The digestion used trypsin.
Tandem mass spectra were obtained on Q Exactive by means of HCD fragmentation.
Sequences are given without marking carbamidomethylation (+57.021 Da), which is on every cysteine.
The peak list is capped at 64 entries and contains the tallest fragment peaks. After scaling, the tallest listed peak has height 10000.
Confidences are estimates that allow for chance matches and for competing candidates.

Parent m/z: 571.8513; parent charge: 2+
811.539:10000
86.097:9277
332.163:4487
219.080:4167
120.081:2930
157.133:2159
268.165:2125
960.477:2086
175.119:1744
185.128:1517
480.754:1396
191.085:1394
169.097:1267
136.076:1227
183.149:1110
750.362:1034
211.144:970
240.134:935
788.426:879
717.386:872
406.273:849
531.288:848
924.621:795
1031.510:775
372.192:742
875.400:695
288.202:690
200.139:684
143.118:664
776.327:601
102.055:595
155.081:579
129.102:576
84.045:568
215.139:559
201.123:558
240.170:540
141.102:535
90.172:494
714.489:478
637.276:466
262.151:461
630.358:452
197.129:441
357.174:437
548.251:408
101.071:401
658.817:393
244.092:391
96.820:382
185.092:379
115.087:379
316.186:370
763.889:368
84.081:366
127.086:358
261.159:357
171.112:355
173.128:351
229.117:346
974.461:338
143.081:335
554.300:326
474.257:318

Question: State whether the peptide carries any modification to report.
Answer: Modified: yes (oxidation on M1).

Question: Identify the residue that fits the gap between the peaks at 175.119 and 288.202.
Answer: Subtraction gives 113.083, which matches the residue mass of leucine or isoleucine (L/I) (113.084).

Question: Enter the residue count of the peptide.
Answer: Number of residues: 10.

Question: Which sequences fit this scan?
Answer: M[Oxidation]ALPSLLILR [98%]

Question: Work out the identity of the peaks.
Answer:
mz,ion
811.54,y7
86.10,imm(L/I)
332.16,b3
219.08,b2
157.13,internal-AL-CO
268.17,b3-CH4SO
175.12,y1
185.13,internal-AL
191.09,a2
183.15,internal-LP-CO
211.14,internal-LP
406.27,y7++
924.62,y8
288.20,y2
155.08,b2-CH4SO
201.12,internal-SL
714.49,y6
185.09,internal-PS
173.13,internal-SL-CO

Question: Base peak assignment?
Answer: mz=811.539; ion=y7; description=the last 7 residues (PSLLILR), charge 1+

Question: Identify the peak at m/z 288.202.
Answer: m/z 288.202 represents y2, namely the last 2 residues (LR), charge 1+.

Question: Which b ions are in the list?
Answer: b2 and b3.

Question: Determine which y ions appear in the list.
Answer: y1, y2, y6, y7 and y8.